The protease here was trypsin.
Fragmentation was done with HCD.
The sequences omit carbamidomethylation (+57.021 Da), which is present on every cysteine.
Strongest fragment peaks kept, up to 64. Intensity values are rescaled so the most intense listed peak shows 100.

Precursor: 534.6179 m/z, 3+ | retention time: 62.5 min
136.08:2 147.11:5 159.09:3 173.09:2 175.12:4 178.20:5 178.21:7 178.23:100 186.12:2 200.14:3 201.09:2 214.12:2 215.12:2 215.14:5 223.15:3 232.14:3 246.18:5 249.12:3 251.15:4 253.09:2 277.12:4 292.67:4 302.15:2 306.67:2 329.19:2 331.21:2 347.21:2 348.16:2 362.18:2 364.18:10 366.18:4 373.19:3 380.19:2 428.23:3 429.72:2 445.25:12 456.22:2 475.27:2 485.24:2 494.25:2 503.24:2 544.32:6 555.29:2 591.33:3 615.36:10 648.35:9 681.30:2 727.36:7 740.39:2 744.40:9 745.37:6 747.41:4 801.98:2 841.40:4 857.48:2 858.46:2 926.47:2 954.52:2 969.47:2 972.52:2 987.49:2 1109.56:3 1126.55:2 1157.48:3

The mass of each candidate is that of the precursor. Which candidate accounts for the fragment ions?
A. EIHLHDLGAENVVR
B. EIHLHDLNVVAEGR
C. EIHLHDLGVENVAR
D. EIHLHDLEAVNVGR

D (EIHLHDLEAVNVGR). How many b and y ions match? 11 for A, 12 for B, 11 for C and 18 for D.

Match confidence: very high, 99%
What each peak is:
- y4, 445.25
- b6-H2O^2+, 364.18
- y6, 615.36
- y7, 744.40
- b6-H2O, 727.36
- y5, 544.32
- b6, 745.37
- a2, 215.14
- y1, 175.12
- internal LHD, 366.18
- y10, 1109.56
- y4-NH3, 428.23
- b6^2+, 373.19
- y2, 232.14
- b8-H2O^2+, 485.24
- b3, 380.19
- y8, 857.48
- b8^2+, 494.25
- b8-H2O, 969.47
- b7, 858.46
- y2-NH3, 215.12
- y3, 331.21
- b3-H2O, 362.18
- internal HLHD, 503.24
- b5-H2O^2+, 306.67
- y9, 972.52
- b4-H2O, 475.27
- y10^2+, 555.29
- b8, 987.49
- b7^2+, 429.72